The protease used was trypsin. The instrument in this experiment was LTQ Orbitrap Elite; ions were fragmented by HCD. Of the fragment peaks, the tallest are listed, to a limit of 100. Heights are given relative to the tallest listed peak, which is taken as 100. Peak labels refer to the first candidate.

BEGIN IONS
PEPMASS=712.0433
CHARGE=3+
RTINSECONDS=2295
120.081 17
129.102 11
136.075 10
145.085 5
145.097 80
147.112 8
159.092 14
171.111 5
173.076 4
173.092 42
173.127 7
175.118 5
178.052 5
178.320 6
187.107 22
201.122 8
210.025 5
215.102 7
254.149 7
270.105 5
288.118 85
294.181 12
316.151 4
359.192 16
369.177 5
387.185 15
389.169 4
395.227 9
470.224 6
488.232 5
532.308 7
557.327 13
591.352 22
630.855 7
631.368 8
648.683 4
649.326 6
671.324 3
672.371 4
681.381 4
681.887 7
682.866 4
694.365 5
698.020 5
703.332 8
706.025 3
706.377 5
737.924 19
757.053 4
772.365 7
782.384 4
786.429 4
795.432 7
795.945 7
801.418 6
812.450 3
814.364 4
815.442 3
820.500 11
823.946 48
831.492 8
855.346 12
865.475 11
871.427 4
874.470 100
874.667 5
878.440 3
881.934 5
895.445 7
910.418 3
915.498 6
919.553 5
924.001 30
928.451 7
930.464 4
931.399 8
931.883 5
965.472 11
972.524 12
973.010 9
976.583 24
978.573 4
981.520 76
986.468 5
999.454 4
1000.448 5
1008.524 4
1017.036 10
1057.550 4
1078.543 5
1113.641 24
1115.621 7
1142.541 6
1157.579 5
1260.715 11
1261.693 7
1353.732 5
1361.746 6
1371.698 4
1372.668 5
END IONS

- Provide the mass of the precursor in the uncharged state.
  Neutral mass = 3 × (m/z − 1.00728) = 2133.108 Da.

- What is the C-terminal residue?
  Lysine (K).

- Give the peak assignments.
  147.112 [y1], 294.181 [y2], 395.227 [y3], 591.352 [y5], 820.500 [y7], 919.553 [y8], 976.583 [y9], 1113.641 [y10], 557.327 [y10(2+)], 1260.715 [y11], 630.855 [y11(2+)], 1361.746 [y12], 681.381 [y12(2+)], 737.924 [y13(2+)], 795.432 [y14(2+)], 823.946 [y15(2+)], 874.470 [y16(2+)], 924.001 [y17(2+)], 981.520 [y18(2+)], 1017.036 [y19(2+)], 173.092 [b2], 288.118 [b3], 387.185 [b4], 488.232 [b5], 129.102 [y1-18], 672.371 [y12-18(2+)], 786.429 [y14-18(2+)], 815.442 [y15-17(2+)], 865.475 [y16-18(2+)], 915.498 [y17-17(2+)], 972.524 [y18-18(2+)], 973.010 [y18-17(2+)], 1008.524 [y19-17(2+)], 270.105 [b3-18], 369.177 [b4-18], 470.224 [b5-18], 145.097 [a2], 359.192 [a4], 706.377 [precursor-17(3+)], 173.127 [int(VT-28)], 187.107 [int(DV-28)], 201.122 [int(VT)], 215.102 [int(DV)], 316.151 [int(DVT)], 120.081 [immonium F], 681.887 [y12(2+) isotope]

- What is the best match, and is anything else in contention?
  TADVTGDLTFHGVTKPVTFK (confidence 0.99)

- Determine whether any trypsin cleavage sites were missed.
  Count: 0.

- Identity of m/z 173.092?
  m/z 173.092 is identified as b2, representing the first 2 residues (TA), charge 1+.